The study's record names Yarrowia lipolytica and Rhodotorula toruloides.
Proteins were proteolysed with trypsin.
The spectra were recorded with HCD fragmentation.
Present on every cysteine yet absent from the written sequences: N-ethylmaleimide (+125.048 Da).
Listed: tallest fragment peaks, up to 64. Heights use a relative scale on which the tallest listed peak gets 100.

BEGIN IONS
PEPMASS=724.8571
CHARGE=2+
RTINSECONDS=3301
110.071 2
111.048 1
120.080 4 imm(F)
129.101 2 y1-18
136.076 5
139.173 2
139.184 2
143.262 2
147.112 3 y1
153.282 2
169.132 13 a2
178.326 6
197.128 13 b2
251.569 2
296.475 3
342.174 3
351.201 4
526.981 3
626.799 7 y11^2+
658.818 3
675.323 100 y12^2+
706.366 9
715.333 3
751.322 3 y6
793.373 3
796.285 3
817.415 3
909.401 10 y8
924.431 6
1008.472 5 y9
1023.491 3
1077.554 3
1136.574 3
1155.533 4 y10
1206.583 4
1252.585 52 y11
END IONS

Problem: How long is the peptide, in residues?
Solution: 13 residues.

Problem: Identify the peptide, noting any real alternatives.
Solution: VPPFVSASSTTCK
Match confidence: 99%